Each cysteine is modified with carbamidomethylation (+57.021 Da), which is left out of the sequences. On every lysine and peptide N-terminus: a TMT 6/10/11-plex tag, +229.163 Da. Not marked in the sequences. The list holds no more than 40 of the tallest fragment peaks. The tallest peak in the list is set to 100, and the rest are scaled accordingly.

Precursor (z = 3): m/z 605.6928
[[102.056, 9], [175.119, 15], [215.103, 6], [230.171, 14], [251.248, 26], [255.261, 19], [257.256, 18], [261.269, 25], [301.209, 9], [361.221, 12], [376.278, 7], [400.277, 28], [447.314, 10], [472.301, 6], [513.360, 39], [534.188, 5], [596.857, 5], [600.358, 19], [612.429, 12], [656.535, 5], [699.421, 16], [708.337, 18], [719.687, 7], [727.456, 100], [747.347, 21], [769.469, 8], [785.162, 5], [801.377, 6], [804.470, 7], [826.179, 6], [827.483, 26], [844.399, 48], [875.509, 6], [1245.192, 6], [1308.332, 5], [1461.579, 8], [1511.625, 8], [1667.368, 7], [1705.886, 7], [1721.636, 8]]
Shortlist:
#1 LEQVQLAEDLAK - confident, 99%
Chemical formula: C75[13C]8H141N17[15N]2O25
Bond coverage: 8 of 11
What each peak is: 827.48 b(5); 600.36 b(3); 699.42 b(4); 230.17 whole tag; 447.31 y(2); 102.06 Imm-E; 376.28 y(1); 804.47 y(5); 472.30 b(2); 875.51 y(6)

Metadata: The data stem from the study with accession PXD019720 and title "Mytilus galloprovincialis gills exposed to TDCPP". Source species: Mytilus galloprovincialis. Experimental condition: run type: fraction series; material: gills; mixed conditions: control, solvent control (acetone) and TDCPP 10 µg/L at 7 and 28 days; extract: high pH reversed-phase peptide fraction; fraction: fraction 4. Proteolysis was carried out with trypsin. Instrument | LTQ Orbitrap Elite.